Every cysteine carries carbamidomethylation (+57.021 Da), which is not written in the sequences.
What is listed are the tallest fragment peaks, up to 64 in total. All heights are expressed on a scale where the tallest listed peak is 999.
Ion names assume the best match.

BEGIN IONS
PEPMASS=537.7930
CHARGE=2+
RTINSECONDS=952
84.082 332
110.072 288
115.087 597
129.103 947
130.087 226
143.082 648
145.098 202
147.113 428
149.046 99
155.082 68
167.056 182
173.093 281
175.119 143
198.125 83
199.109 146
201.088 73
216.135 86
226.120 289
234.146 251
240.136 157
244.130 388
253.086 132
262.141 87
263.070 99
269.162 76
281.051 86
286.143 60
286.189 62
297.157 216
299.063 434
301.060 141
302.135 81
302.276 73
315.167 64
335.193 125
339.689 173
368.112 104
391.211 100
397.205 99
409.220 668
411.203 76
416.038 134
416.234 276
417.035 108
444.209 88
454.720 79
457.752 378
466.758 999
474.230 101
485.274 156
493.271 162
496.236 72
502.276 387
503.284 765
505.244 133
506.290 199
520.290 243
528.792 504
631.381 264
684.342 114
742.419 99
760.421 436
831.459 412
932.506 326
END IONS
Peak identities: 147.113 -> y1 +K, 234.146 -> y2 +S, 335.193 -> y3 +T, 503.284 -> y5 +PA, 631.381 -> y6 +K, 760.421 -> y7 +E, 831.459 -> y8 +A, 416.234 -> y8^2, 932.506 -> y9 +T, 466.758 -> y9^2, 502.276 -> y10^2 +A, 143.082 -> b2 +AA, 244.130 -> b3 +T, 315.167 -> b4 +A, 444.209 -> b5 +E, 129.103 -> y1-18, 130.087 -> y1-17, 485.274 -> y5-18, 742.419 -> y7-18, 457.752 -> y9-18^2, 493.271 -> y10-18^2, 226.120 -> b3-18, 297.157 -> b4-18, 115.087 -> a2, 216.135 -> a3, 528.792 -> parent-18^2, 145.098 -> AT-28 internal, 155.082 -> AT-18 internal, 173.093 -> AT internal, 201.088 -> AE internal, 302.135 -> TAE internal, 84.082 -> imm(K-17)
Candidate: AATAEKPATSK
Assignment confidence: 99%
Mods: none
Chemical formula: C45H79N13O17
Monoisotopic mass: 1073.5717 Da
Precursor mass error: -0.2 ppm
Intensity explained: 69%
Cleavages seen: 9 of 10
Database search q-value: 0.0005
Protein match: fructose-bisphosphatase (FBP, D8LLS2)
Location: 44-54
Protein's organism: Ectocarpus siliculosus
Neutral mass: 1073.571 Da
Stretches of unproven order: P7-A8

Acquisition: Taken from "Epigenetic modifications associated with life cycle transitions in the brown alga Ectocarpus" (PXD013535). Origin (species): Ectocarpus siliculosus. Enzyme: trypsin. Data were collected with HCD fragmentation on Q Exactive HF-X.